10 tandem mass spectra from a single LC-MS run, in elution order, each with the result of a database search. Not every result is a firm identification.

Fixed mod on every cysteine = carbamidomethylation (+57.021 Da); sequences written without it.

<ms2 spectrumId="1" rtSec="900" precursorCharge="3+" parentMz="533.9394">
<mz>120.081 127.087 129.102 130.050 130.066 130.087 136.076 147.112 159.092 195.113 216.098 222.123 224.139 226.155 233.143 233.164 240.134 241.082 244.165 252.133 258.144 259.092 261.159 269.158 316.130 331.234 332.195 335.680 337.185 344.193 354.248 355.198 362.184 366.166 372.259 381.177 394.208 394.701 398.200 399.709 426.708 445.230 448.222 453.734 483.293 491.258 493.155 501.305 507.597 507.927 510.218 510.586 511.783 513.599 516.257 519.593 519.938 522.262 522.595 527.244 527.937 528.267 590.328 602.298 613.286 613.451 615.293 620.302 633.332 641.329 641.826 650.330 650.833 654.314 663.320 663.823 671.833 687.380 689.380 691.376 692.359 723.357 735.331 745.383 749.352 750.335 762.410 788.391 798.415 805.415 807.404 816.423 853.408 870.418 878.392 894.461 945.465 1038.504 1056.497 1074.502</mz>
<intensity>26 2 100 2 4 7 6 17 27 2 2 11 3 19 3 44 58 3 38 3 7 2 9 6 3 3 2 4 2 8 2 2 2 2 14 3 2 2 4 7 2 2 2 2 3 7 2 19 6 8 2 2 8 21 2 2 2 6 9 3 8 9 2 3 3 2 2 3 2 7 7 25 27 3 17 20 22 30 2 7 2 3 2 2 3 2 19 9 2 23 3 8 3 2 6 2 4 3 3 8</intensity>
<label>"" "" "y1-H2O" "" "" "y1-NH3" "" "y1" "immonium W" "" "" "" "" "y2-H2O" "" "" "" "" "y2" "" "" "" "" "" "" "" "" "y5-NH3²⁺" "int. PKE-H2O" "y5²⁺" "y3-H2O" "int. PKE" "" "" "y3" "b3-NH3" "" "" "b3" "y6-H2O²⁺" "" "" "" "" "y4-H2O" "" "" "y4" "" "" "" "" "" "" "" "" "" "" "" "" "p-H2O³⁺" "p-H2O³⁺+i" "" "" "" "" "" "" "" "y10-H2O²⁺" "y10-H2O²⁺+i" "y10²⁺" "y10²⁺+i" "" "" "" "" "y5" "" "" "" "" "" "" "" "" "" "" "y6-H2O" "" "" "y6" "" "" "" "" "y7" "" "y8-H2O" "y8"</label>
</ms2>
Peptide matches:
* (carb)-EKPKEEEWEKPK	90%
* EKPK(carb)EEEWEKPK	10%
Localization is not certain.
Elemental formula: C71H110N18O24; Share of listed intensity explained: 47%

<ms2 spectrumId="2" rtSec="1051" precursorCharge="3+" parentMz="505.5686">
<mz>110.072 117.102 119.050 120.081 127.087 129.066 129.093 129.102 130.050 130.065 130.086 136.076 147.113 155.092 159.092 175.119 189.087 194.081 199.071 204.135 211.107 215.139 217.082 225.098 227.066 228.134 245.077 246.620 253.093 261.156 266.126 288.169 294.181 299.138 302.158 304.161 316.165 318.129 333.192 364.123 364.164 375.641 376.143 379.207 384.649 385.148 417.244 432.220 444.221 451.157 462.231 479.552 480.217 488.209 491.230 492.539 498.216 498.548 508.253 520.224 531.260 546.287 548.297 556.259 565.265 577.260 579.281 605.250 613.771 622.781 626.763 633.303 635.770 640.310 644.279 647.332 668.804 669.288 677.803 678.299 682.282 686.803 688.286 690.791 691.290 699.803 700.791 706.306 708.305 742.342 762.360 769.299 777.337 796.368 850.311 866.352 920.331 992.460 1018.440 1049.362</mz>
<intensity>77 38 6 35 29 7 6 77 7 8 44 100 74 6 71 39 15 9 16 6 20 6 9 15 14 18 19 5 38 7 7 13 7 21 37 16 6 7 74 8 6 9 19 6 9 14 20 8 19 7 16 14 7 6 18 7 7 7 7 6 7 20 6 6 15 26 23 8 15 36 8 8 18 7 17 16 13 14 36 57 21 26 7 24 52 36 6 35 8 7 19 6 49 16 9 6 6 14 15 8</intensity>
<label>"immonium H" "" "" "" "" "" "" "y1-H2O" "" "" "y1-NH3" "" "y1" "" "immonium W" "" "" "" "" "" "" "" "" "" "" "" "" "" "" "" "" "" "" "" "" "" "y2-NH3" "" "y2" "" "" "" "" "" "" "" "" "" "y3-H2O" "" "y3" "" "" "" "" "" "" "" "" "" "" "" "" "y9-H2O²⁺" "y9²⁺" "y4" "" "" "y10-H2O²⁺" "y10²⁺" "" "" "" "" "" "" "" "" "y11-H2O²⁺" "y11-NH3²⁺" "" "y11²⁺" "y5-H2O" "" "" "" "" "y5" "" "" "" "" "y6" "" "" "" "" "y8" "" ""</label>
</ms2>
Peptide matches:
* (carb)-VQDHSKAEDEWK	99%
Elemental formula: C64H95N19O24; Share of listed intensity explained: 40%

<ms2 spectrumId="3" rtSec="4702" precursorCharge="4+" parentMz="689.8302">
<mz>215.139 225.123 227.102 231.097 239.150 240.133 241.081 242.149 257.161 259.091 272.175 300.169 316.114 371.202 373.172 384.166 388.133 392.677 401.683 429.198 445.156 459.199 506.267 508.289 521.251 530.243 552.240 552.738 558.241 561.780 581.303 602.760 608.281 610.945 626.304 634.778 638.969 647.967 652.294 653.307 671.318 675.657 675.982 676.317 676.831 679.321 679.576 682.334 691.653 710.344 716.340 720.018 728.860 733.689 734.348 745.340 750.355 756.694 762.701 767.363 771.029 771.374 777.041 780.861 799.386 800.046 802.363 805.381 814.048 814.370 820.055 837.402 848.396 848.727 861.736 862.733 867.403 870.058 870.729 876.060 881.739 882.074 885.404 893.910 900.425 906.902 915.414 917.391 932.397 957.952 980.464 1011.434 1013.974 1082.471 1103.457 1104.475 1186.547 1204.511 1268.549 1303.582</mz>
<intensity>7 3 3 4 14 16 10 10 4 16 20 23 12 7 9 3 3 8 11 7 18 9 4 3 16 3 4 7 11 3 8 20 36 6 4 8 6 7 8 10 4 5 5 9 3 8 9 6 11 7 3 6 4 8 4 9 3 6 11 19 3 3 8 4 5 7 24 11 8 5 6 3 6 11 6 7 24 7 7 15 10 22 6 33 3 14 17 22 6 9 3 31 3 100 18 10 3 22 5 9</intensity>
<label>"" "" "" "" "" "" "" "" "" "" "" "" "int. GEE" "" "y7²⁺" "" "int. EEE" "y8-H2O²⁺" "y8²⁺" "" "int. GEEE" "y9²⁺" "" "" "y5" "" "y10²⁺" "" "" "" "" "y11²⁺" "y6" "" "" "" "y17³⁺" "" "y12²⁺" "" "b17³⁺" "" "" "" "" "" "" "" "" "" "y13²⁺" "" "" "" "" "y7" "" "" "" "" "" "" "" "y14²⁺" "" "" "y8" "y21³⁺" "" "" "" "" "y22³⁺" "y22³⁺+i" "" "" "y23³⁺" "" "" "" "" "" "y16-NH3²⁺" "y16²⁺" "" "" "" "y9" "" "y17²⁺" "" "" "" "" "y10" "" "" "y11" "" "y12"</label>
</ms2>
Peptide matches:
* (carb)-IGEEEIQKPEEKVTWDGHSGSMAR	75%
* IGEEEIQK(carb)PEEKVTWDGHSGSMAR	20%
Localization is not certain.

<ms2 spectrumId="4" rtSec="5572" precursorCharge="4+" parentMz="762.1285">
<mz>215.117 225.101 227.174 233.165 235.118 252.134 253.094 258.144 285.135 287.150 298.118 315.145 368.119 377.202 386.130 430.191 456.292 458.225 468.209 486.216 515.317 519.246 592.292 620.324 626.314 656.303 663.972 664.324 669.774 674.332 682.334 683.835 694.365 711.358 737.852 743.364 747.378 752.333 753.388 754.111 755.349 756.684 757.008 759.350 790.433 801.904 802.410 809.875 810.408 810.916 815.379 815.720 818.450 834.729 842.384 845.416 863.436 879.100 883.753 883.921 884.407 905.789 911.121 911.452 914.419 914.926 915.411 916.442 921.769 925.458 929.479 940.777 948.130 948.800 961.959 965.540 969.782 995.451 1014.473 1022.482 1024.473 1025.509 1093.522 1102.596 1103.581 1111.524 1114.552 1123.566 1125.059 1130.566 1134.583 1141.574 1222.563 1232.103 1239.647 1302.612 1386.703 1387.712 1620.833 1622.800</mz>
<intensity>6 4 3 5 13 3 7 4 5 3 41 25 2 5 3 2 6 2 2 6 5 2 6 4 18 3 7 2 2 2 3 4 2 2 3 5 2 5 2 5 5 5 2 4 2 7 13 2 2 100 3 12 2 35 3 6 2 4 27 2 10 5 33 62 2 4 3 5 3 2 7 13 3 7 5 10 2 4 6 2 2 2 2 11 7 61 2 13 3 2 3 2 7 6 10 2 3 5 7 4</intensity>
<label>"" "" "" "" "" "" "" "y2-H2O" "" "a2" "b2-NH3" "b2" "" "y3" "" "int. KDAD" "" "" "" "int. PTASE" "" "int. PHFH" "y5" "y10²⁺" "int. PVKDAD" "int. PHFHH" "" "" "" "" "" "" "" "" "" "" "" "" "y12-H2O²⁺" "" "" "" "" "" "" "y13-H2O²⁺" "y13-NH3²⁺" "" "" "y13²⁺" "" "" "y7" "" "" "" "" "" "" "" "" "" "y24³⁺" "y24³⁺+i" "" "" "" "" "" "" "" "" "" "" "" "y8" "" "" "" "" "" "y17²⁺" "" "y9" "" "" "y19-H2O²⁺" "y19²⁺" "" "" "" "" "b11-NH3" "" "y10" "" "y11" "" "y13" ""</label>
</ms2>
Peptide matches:
* WQPTASEPVKDADPHFHHFLLSQTEK	90%
Elemental formula: C139H201N37O41; Share of listed intensity explained: 50%

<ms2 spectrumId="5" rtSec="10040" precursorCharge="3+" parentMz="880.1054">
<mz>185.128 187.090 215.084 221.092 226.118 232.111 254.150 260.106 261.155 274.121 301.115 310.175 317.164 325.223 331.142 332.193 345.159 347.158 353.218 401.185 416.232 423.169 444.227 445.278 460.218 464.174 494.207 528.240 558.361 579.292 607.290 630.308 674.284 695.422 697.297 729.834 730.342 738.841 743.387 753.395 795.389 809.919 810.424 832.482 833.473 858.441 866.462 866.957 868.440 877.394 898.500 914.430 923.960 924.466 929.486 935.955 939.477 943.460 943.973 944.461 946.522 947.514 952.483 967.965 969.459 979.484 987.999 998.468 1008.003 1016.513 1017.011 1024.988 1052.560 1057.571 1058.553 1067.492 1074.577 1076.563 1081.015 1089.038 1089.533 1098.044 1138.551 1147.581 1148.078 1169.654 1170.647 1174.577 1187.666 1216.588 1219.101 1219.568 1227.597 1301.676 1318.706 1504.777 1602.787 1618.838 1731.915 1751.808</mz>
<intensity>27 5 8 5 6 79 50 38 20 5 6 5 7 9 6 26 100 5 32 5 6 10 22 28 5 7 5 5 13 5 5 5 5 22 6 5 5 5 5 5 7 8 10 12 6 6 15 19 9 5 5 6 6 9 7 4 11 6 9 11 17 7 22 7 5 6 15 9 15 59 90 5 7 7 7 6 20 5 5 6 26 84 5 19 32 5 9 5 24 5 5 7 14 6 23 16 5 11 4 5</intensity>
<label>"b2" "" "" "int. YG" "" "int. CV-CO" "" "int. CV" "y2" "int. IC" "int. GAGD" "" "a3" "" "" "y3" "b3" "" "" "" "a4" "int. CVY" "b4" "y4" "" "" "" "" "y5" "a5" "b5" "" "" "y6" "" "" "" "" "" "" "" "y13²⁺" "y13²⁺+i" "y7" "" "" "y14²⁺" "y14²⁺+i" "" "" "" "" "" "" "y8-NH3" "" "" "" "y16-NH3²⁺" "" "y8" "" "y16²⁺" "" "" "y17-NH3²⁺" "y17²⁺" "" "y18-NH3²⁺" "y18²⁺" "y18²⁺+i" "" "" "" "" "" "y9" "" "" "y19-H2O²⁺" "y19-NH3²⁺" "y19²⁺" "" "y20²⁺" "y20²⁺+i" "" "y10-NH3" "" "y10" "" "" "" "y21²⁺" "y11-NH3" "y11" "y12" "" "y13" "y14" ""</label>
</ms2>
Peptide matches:
* AICVYGAGDLNWMLQNHHLLANK	99%
Elemental formula: C117H180N34O32S2; Share of listed intensity explained: 72%

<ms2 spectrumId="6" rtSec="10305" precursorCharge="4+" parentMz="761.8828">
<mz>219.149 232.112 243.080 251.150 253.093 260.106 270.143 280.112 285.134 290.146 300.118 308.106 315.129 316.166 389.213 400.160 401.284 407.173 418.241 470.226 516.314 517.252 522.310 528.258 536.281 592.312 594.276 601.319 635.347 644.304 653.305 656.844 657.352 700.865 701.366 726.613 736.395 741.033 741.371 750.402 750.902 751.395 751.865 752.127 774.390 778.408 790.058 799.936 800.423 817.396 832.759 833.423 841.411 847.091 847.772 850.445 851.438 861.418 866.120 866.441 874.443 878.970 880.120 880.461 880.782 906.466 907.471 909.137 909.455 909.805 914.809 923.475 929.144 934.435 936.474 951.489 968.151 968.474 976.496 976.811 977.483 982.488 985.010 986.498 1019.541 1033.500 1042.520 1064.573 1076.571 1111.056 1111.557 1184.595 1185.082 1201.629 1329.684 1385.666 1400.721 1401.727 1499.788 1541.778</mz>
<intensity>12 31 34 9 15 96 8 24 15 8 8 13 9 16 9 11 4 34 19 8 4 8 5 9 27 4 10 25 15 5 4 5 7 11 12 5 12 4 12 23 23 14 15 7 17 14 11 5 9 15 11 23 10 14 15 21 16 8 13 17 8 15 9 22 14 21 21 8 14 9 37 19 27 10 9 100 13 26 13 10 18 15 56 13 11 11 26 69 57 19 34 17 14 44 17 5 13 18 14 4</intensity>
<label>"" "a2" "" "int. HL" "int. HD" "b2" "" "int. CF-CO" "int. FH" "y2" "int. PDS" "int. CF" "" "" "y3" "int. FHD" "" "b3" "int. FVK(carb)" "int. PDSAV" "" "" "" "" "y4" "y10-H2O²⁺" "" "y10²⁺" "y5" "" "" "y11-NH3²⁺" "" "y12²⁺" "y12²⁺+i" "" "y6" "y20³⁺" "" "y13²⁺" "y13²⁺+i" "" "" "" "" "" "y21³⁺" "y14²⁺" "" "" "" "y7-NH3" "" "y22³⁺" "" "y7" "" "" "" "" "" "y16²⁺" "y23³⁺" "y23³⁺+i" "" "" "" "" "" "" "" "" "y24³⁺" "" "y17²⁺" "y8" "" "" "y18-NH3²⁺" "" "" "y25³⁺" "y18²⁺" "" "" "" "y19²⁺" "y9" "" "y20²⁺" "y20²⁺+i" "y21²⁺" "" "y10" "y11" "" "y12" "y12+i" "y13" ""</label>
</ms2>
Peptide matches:
* VCFVK(carb)FHDPDSAVVAQHLTNTVFVDR	90%
* (carb)-VCFVKFHDPDSAVVAQHLTNTVFVDR	10%
Localization is not certain.
Elemental formula: C136H206N38O40S; Share of listed intensity explained: 61%

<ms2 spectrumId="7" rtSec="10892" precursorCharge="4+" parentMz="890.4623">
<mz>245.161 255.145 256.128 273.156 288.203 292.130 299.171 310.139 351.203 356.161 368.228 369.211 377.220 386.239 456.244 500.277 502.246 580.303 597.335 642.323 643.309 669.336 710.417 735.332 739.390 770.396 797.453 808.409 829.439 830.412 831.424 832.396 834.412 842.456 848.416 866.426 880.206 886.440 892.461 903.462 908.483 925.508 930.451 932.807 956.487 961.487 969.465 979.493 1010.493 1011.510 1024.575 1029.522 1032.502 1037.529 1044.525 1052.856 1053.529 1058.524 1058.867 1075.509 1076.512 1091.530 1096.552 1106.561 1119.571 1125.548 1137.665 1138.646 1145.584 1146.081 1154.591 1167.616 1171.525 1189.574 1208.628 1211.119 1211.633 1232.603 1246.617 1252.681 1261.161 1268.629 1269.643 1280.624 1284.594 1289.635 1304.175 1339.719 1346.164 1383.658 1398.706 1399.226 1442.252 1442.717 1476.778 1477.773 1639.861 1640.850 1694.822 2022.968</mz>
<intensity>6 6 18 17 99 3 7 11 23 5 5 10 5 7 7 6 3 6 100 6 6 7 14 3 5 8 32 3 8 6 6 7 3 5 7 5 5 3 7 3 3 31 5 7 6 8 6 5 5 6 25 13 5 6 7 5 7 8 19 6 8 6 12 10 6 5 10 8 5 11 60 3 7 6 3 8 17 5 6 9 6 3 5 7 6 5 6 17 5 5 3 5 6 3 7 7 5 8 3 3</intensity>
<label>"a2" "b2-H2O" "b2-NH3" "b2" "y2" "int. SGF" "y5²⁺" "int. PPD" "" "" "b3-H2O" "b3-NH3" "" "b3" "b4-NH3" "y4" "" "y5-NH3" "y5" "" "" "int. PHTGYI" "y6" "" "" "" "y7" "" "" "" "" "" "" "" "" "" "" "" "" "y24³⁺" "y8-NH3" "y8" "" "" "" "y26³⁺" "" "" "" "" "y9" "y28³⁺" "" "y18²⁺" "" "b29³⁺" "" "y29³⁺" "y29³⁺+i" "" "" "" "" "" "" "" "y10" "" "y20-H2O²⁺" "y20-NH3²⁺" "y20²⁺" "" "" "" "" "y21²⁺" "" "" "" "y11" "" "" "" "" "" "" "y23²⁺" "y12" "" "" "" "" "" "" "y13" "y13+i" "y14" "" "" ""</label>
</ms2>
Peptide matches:
* (carb)-KTLSGFSSTSVLPHTGYIYHSDIVQSLPPDLR	99%
Elemental formula: C160H248N42O50; Share of listed intensity explained: 63%

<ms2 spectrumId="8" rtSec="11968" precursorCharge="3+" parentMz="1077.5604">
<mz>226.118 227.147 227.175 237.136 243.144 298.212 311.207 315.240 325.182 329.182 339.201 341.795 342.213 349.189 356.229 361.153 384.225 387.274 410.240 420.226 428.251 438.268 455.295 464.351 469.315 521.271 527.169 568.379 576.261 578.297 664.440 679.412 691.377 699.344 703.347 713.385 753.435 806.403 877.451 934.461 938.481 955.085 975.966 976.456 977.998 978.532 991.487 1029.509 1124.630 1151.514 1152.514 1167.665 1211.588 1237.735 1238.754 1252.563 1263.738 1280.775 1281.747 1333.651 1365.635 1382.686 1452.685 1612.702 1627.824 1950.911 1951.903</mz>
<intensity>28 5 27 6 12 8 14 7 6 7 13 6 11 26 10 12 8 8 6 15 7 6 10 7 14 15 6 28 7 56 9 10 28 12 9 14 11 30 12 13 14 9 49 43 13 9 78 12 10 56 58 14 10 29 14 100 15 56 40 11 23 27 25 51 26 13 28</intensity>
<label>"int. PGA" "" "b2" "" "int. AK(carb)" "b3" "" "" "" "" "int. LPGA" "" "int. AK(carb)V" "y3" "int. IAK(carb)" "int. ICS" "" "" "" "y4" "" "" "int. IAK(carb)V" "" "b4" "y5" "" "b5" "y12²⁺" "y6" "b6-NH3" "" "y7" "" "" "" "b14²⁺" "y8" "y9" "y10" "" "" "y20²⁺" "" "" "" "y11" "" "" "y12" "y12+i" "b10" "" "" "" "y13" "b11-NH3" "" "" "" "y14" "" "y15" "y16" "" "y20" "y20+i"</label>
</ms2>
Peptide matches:
* IIAK(carb)VLEDNKLPGAICSLTCGGADIGTAMAK	98%
Elemental formula: C137H236N38O45S3; Share of listed intensity explained: 66%

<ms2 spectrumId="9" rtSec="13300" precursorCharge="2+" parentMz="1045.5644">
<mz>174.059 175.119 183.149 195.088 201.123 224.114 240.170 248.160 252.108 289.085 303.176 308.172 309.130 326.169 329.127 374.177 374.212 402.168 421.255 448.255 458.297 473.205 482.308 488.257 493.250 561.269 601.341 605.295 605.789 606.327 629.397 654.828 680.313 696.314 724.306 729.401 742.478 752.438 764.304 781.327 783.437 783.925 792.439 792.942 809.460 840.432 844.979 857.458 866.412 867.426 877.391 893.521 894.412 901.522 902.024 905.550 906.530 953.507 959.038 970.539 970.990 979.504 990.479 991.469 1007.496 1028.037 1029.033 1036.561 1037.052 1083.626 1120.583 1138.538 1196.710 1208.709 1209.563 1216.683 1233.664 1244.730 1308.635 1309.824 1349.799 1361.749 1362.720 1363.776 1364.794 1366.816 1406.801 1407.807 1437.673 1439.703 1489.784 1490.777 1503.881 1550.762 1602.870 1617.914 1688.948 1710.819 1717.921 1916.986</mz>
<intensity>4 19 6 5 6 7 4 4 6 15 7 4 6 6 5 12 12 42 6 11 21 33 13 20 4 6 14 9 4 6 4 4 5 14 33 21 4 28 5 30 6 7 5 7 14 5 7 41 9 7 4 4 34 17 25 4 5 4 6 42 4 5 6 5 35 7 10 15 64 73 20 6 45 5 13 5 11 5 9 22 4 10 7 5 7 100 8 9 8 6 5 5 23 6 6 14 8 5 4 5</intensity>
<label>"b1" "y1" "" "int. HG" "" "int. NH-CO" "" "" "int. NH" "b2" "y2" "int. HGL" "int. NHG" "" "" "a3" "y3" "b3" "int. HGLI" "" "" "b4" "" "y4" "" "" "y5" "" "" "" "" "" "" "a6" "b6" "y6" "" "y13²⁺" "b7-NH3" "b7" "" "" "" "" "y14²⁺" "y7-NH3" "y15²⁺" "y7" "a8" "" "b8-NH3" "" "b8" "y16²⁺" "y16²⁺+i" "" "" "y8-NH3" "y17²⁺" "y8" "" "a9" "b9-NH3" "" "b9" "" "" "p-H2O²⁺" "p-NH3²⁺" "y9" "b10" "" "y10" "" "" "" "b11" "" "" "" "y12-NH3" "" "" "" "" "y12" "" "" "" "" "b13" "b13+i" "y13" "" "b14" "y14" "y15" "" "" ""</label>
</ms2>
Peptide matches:
* (ac)-MDLANHGLILLQQLNAQR	99%
Elemental formula: C90H152N28O27S; Share of listed intensity explained: 75%

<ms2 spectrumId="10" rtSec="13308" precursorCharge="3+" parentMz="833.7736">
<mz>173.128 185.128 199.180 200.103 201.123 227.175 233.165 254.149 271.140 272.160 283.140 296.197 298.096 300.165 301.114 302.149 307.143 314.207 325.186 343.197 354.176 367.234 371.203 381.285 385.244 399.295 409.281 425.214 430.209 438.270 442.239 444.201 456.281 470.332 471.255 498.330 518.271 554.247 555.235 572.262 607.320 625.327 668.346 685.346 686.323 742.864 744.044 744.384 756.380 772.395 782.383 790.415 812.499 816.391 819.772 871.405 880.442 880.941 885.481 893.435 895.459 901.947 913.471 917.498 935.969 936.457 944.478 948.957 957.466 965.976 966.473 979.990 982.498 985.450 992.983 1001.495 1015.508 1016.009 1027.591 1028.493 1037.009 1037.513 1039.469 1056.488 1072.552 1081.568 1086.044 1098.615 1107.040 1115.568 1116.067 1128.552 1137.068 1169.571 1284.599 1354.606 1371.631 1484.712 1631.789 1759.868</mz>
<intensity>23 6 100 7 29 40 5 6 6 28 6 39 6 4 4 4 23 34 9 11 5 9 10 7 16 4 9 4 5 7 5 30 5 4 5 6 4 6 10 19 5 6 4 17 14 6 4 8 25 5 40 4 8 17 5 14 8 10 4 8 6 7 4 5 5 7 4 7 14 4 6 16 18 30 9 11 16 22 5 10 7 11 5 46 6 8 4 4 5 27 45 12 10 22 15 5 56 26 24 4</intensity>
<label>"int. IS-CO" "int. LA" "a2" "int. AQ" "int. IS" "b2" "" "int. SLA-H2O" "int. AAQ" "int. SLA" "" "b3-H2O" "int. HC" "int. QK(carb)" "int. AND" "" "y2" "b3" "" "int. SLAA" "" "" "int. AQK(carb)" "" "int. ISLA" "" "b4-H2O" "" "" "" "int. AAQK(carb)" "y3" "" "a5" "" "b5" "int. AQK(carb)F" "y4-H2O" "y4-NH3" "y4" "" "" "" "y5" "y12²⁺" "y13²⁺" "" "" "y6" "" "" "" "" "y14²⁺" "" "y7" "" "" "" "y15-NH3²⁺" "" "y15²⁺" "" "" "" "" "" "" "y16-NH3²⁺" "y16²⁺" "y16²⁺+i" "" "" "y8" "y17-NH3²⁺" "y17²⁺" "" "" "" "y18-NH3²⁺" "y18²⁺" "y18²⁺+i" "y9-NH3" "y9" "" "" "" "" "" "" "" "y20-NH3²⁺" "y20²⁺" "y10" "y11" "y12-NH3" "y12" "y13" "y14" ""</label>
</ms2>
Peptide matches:
* LISLAAQK(carb)FISDIANDALQHCK	99%
Elemental formula: C109H179N31O34S; Share of listed intensity explained: 70%

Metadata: Sample origin: Homo sapiens. Digestion was done with trypsin. The spectra were recorded with HCD fragmentation.